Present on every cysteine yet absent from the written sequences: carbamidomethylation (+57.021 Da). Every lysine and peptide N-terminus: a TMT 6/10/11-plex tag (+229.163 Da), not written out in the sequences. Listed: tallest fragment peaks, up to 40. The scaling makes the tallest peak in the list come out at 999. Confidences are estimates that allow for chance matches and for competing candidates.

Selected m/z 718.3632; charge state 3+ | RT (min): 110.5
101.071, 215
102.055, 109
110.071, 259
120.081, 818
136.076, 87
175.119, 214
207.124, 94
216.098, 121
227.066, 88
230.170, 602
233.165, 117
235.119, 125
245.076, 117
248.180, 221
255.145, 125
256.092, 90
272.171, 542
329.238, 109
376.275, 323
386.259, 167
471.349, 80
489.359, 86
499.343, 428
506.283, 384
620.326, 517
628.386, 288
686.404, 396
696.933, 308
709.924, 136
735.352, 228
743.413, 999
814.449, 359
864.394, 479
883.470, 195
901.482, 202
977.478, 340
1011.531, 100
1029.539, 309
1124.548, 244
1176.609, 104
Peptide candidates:
  VGIEDASQFIEDNPHPR [99%]
Modified residues: only the fixed ones | Theoretical neutral mass: 2152.0752 Da | Precursor mass error: -3.4 ppm | Share of listed intensity explained: 84% | Backbone bonds with an ion: 15 of 16 | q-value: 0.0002 | Protein match: WD repeat-containing protein 35 (Wdr35, Q8BND3) | Protein positions: 681-697 | Measured neutral mass: 2152.068 Da
Explained peaks:
mz,ion
101.071,Imm-Q
102.055,Imm-E
110.071,Imm-H
120.081,Imm-F
175.119,y1
207.124,PH-CO internal
216.098,SQ internal
227.066,ED-H2O internal
230.170,whole tag
235.119,PH internal
245.076,ED internal
255.145,y2-NH3
272.171,y2
329.238,b1
386.259,b2
471.349,a3
499.343,b3
506.283,y4
620.326,y5
628.386,b4
735.352,y6
743.413,b5
814.449,b6
864.394,y7
883.470,b7-H2O
901.482,b7
977.478,y8
1011.531,b8-H2O
1029.539,b8
1124.548,y9
1176.609,b9

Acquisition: The sample analysed here came from Mus musculus. Sample conditions: material: primary lung fibroblasts; tmt channels: control, hypoosmotic, hyperosmotic, low temperature, high temperature (duplicates) mixed in one run. enzyme=trypsin. Fragmentation: HCD; instrument: Q Exactive.